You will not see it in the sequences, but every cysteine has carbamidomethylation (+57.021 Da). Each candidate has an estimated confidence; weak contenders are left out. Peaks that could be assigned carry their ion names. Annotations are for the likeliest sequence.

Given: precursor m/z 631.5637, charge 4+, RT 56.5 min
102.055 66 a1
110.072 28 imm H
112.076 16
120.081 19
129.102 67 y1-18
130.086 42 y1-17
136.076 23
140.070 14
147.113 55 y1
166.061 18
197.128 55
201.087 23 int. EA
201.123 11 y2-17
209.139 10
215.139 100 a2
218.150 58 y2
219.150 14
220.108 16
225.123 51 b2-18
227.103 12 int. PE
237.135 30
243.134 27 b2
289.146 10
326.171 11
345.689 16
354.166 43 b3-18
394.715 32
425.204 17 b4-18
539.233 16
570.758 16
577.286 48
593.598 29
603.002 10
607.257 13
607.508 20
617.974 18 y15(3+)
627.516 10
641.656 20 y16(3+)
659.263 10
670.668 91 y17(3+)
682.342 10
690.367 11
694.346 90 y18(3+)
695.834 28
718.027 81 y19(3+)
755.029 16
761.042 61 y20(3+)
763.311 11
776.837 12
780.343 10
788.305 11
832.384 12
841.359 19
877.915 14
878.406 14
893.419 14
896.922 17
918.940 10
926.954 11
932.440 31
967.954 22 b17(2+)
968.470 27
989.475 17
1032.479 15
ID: ELEAASAPEERTRLHDELEEAK
Assignment confidence: fairly confident
Other contenders: none close
Mods: none
Formula: C105H171N31O41
Calculated mass: 2522.2249 Da
Precursor error: +0.3 ppm
Explained intensity: 56%
Protein match: Eukaryotic translation initiation factor 4 gamma 3 (EIF4G3, O43432)
Precursor neutral mass: 2522.226 Da
Order not shown by the fragments: E1-L2, P8-E17, L18-E20

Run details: Sample source (organism): Homo sapiens. Experimental condition: method: Q Exactive, LC-MS/MS. Digestion of the proteins employed trypsin. Fragmentation used: HCD.